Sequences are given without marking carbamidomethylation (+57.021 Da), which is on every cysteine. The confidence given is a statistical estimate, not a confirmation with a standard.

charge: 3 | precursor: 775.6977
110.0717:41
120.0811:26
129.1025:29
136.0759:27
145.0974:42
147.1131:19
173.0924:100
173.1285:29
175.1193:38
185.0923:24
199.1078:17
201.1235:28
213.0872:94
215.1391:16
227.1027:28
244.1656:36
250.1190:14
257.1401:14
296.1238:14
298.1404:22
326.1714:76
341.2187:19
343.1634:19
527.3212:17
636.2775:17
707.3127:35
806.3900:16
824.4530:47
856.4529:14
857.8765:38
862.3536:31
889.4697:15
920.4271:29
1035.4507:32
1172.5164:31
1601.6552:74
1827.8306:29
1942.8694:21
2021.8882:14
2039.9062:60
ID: TAIPDIIGDQEHDNVANEMSR
Probability: 0.99
Mods: none | Chemical formula: C95H153N29O37S | Monoisotopic mass: 2324.0703 Da | Precursor error: +0.4 ppm | Bond coverage: 13 of 20 | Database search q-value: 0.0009 | Neutral mass: 2324.071 Da | Specificity: one end was not made by the enzyme
Peak identities:
110.07,imm H
145.10,a(2)
173.09,b(2)
175.12,y(1)
185.09,PD-28 internal
213.09,PD internal
326.17,IPD internal
636.28,y(5)
707.31,y(6)
806.39,y(7)
857.88,y(15)^2+
920.43,y(8)
1035.45,y(9)
1172.52,y(10)
1601.66,y(14)
1827.83,y(16)
1942.87,y(17)
2021.89,y(18)-18
2039.91,y(18)

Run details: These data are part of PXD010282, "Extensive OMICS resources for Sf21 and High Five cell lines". Species listed for the study: Spodoptera frugiperda and Trichoplusia ni. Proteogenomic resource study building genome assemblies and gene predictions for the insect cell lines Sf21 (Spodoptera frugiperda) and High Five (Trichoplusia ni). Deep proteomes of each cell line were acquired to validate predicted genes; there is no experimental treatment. Sample conditions: strain: Sf21; material: cells; extract: tryptic peptides, high pH reversed-phase prefractionated; method: MaxQuant Andromeda peak list, HCD FTMS. Protein cleavage by trypsin. These are deconvoluted peaks, so an ion of higher charge, the precursor included, can appear at its 1+ m/z.